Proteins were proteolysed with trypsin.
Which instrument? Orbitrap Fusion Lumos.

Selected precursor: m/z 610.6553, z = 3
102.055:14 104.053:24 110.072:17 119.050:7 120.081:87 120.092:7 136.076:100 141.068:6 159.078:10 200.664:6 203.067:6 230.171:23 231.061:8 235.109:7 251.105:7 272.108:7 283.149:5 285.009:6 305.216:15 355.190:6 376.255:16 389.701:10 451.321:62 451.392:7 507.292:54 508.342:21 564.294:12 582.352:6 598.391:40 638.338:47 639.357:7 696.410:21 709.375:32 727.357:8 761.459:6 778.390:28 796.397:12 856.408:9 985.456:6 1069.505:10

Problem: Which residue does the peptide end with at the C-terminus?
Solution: The residue is lysine (K).

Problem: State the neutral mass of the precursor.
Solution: From (m/z − 1.00728) × 3 we get 1828.944 Da.

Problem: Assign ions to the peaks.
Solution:
m/z 451.32: y1
m/z 598.39: y2
m/z 761.46: y3
m/z 376.26: b1
m/z 507.29: b2
m/z 638.34: b3
m/z 709.38: b4
m/z 796.40: b5
m/z 1069.51: b8
m/z 778.39: b5-18
m/z 141.07: int AS-18
m/z 159.08: int AS
m/z 203.07: int SD
m/z 104.05: imm(M)
m/z 120.08: imm(F)
m/z 136.08: imm(Y)
m/z 305.22: whole tag

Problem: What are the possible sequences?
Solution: [TMTpro]-AMMASASDYFK[TMTpro]
How sure: 99%

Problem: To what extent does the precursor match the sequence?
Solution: The calculated m/z equals 610.6522; accordingly, the error equals +5.0 ppm.

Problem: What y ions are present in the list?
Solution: y1, y2 and y3.

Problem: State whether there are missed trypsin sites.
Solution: Missed cleavages: none.

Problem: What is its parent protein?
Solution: Kelch-like protein 9 (Klhl9, Q6ZPT1), residues 68 to 78.